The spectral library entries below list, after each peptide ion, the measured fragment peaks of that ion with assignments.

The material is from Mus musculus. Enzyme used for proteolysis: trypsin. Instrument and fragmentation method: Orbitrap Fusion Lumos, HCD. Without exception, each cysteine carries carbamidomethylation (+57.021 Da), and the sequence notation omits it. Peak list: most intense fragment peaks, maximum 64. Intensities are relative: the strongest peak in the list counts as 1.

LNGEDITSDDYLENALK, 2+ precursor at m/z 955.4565
120.080 = 0.058
129.102 = 0.095 <y1-H2O>
147.112 = 0.112 <y1>
172.071 = 0.073
173.493 = 0.695
183.112 = 0.120
201.086 = 0.073
201.123 = 0.064
203.120 = 0.065
207.808 = 0.051
210.024 = 0.094
211.106 = 0.058 <b2-NH3>
226.116 = 0.051
228.134 = 0.189 <b2>
231.114 = 0.052
233.166 = 0.082
234.143 = 0.088
260.197 = 0.051 <y2>
261.157 = 0.058
285.154 = 0.150 <b3>
301.113 = 0.057 <internal-NGE>
302.098 = 0.146 <internal-GED>
331.234 = 0.108 <y3>
347.227 = 0.153
369.176 = 0.108
386.209 = 0.062
387.191 = 0.054
399.111 = 0.060
414.197 = 0.083 <b4>
416.141 = 0.139 <internal-NGED>
418.265 = 0.126
425.203 = 0.243
445.277 = 0.154 <y4>
484.205 = 0.101
494.184 = 0.072
510.297 = 0.078
511.211 = 0.088 <b5-H2O>
512.198 = 0.210 <b5-NH3>
520.277 = 0.076
521.272 = 0.061
529.226 = 0.261 <b5>
531.352 = 0.172
538.288 = 0.761
574.319 = 0.107 <y5>
609.325 = 1.000
614.314 = 0.084
625.284 = 0.056 <b6-NH3>
647.332 = 0.077
647.821 = 0.069
660.400 = 0.056
687.404 = 0.056 <y6>
722.408 = 0.093
777.386 = 0.070
809.444 = 0.066
850.467 = 0.166 <y7>
946.443 = 0.089 <precursor-H2O 2+>
965.495 = 0.093 <y8>
1080.519 = 0.190 <y9>
1167.561 = 0.330 <y10>
1268.602 = 0.726 <y11>
1381.698 = 0.105 <y12>
1382.682 = 0.069
1496.710 = 0.083 <y13>
1497.716 = 0.130 <y13 13C>
Certainty: very strong

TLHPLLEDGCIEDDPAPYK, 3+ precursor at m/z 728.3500
129.101 = 0.399 <y1-H2O>
133.042 = 0.298 <imm C(cam)>
136.075 = 0.490 <imm Y>
147.112 = 0.190 <y1>
173.127 = 0.138
173.483 = 0.299
173.502 = 0.671
175.118 = 0.172
178.053 = 0.225
197.128 = 0.183 <b2-H2O>
210.024 = 0.693
215.138 = 0.526 <b2>
225.123 = 0.141
228.134 = 0.138
233.091 = 0.160
243.134 = 0.166
252.037 = 0.151
338.182 = 0.508
352.196 = 0.282 <b3>
407.229 = 1.000 <y3>
418.242 = 0.170
477.213 = 0.125
522.273 = 0.144
562.336 = 0.165 <b5>
575.319 = 0.947 <y5>
576.788 = 0.156
675.418 = 0.294 <b6>
684.360 = 0.164
690.346 = 0.256 <y6>
698.311 = 0.183
709.318 = 0.140
721.331 = 0.330
792.388 = 0.182
804.464 = 0.239 <b7>
805.377 = 0.358 <y7>
813.333 = 0.212
842.915 = 0.278
866.385 = 0.233
874.414 = 0.225
875.419 = 0.261
876.404 = 0.192
885.422 = 0.132
898.426 = 0.133
900.370 = 0.427
934.418 = 0.752 <y8>
942.436 = 0.235
953.427 = 0.302
966.428 = 0.273
967.432 = 0.315
971.446 = 0.176
974.490 = 0.205
976.511 = 0.295 <b9>
1011.411 = 0.161
1024.463 = 0.257
1028.434 = 0.416
1042.471 = 0.249
1043.473 = 0.354
1045.529 = 0.276
1047.499 = 0.331 <y9>
1079.538 = 0.150
1080.516 = 0.146
1085.543 = 0.122
1136.543 = 0.414 <b10>
1152.568 = 0.699
Certainty: very strong